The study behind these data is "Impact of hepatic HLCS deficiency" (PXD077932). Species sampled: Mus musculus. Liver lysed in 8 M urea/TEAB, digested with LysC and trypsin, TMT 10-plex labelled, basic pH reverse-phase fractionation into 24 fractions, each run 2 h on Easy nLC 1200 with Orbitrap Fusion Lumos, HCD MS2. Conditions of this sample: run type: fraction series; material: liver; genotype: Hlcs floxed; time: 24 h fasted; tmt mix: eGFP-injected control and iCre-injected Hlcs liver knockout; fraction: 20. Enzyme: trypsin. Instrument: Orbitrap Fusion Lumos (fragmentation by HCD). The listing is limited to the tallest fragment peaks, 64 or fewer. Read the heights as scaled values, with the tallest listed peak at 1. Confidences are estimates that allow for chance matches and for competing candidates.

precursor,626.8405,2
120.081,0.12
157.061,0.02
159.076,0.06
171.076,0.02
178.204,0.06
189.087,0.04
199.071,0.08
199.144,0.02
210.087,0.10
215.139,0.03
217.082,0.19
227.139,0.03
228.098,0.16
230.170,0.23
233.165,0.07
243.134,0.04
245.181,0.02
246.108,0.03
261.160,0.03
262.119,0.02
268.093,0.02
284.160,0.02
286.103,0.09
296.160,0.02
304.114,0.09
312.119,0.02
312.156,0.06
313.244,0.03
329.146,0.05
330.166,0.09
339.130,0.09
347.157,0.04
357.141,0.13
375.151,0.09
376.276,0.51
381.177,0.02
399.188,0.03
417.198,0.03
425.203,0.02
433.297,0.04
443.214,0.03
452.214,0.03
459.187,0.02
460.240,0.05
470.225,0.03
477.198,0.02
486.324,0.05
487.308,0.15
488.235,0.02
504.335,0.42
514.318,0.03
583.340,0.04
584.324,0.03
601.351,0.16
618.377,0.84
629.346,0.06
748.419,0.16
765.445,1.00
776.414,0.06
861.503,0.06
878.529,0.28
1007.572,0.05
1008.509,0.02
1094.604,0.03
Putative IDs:
#1 ASSELFNQK(tmt) - 0.99
Mods: a TMT 6/10/11-plex tag on K9
Molecular formula: C52[13C]4H90N13[15N]O18
Calculated mass: 1251.6662 Da
Matched intensity: 85%
Source protein: Hydroxymethylglutaryl-CoA synthase, cytoplasmic (Hmgcs1, Q8JZK9)
Position in protein: 322-330
Protein's organism: Mus musculus
Annotation:
120.081: immonium F
159.076: b2
189.087: int(SE-CO)
199.071: int(SE-H2O)
215.139: int(EL-CO)
217.082: int(SE)
228.098: b3-H2O
230.170: whole tag
233.165: int(LF-CO)
243.134: int(EL)
246.108: b3
261.160: int(LF)
262.119: int(FN)
286.103: int(SSE-H2O)
304.114: int(SSE)
312.156: int(SEL-H2O)
330.166: int(SEL)
347.157: a4
357.141: b4-H2O
375.151: b4
376.276: y1
417.198: int(SSEL)
460.240: a5
470.225: b5-H2O
486.324: y2-H2O
487.308: y2-NH3
488.235: b5
504.335: y2
601.351: y3-NH3
618.377: y3
748.419: y4-NH3
765.445: y4
861.503: y5-NH3
878.529: y5
1007.572: y6
1094.604: y7